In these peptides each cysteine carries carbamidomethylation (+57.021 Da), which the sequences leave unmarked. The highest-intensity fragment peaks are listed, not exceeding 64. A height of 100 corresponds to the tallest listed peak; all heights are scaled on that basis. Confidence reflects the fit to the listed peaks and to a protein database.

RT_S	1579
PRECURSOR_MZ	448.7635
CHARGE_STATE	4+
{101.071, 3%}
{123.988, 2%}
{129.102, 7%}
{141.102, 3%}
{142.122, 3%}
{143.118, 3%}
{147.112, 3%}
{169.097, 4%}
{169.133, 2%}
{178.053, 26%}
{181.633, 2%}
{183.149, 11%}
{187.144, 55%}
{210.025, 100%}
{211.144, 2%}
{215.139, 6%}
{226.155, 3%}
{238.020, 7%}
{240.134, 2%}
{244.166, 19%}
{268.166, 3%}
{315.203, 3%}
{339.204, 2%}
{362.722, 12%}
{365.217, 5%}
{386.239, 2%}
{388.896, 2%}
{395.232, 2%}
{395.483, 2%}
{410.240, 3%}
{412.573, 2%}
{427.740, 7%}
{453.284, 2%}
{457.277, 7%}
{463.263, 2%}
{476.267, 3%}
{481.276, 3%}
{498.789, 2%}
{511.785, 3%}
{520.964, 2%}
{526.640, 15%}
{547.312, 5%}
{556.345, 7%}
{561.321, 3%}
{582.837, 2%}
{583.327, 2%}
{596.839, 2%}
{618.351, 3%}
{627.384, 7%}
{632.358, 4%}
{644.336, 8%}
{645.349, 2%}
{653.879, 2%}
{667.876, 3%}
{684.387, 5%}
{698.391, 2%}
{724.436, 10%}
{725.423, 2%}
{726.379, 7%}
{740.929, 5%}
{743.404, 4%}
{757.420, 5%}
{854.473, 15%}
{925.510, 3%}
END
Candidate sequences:
1. TIPITREEKPAVAAAPK	secure, 99%
Mods: none; Precursor error: -0.3 ppm; Share of listed intensity explained: 42%; Cleavages seen: 11 of 16; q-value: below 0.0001; Organism: Mus musculus; Measured neutral mass: 1791.025 Da
Assignments: y1-H2O at 129.102 | y1 at 147.112 | a2 at 187.144 | b2 at 215.139 | y2-H2O at 226.155 | int(AAP) at 240.134 | y2 at 244.166 | int(PAV) at 268.166 | y3 at 315.203 | int(PAVA) at 339.204 | y8(2+) at 362.722 | y4 at 386.239 | y15(4+) at 395.232 | y15(4+) isotope at 395.483 | int(PAVAA) at 410.240 | y5 at 457.277 | int(PAVAAA) at 481.276 | y15(3+) at 526.640 | y6 at 556.345 | b10(2+) at 583.327 | y7 at 627.384 | y13(2+) at 684.387 | y8 at 724.436 | int(PITREE) at 726.379 | y14(2+) at 740.929

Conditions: This one is from Mus musculus. Conditions of this sample: material: keratinocytes; genotype: Cre-inducible TurboID-MAP3K1 transgenic. Digestion protease: trypsin. Recorded with HCD fragmentation (instrument: Orbitrap Eclipse).